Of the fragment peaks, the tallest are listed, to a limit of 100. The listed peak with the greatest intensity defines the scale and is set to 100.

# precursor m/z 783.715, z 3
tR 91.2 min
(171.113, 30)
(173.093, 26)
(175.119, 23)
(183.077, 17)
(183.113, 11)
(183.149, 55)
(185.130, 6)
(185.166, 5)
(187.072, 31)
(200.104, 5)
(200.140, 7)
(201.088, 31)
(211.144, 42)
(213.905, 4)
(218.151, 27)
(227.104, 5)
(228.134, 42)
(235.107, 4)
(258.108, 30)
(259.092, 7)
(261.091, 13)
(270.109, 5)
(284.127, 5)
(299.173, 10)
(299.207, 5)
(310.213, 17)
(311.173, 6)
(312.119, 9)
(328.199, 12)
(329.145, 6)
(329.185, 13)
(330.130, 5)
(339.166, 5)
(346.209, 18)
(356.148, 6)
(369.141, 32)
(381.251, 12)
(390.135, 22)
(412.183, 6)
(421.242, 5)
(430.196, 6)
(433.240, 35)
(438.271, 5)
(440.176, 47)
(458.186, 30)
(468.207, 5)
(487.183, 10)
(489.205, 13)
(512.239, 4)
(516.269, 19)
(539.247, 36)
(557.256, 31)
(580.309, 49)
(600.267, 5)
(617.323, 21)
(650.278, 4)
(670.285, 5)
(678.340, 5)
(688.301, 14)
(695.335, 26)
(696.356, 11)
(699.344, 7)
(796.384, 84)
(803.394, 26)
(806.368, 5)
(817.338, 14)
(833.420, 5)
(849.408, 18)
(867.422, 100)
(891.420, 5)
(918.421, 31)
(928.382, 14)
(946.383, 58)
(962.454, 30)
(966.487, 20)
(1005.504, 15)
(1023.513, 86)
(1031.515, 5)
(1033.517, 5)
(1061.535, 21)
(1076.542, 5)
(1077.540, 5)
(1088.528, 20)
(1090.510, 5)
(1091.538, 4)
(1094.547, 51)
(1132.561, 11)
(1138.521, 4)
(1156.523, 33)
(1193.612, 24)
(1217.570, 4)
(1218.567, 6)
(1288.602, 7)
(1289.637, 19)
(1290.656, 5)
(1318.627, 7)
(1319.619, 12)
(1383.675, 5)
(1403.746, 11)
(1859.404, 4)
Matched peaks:
218.151 y2
346.209 y3
433.240 y4
580.309 y5
695.335 y6
796.384 y7
867.422 y8
966.487 y9
1023.513 y10
1094.547 y11
1193.612 y12
1403.746 y14
201.088 b2
330.130 b3
458.186 b5
557.256 b6
688.301 b7
817.338 b8
946.383 b9
1156.523 b11
200.140 y2-H2O
328.199 y3-H2O
329.185 y3-NH3
339.166 y6-H2O 2+
849.408 y8-H2O
1005.504 y10-H2O
1076.542 y11-H2O
183.077 b2-H2O
312.119 b3-H2O
369.141 b4-H2O
440.176 b5-H2O
539.247 b6-H2O
670.285 b7-H2O
928.382 b9-H2O
1138.521 b11-H2O
173.093 a2
430.196 a5
171.113 int AV
183.149 int PI-CO
187.072 int EG
200.104 int QA
211.144 int PI
227.104 int EP
228.134 int GAV
235.107 int FS
258.108 int AEG
259.092 int EE
261.091 int ME
299.173 int AGVA
310.213 int PIV
329.145 int AEGA
356.148 int EEP
381.251 int PIVA
390.135 int MEE
438.271 int PIVAG
487.183 int MEEP
489.205 int VMEE
1077.540 y11-H2O iso1
Shortlist:
1. EAEGAVMEEPIVAGVATDFSQAK (0.99)
Calculated mass: 2348.1206 Da
Bond coverage: 18 of 22
Protein: Aspartate kinase (NMQ05_13965, A0ACD4B3Z8)
Neutral mass: 2348.123 Da

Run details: Species of origin: Microbacterium sp. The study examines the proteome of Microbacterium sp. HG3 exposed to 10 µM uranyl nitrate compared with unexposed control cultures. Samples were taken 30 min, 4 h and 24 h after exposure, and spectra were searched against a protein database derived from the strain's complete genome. The sample: strain: HG3. The proteins were cleaved with trypsin. Instrument used: Q Exactive HF.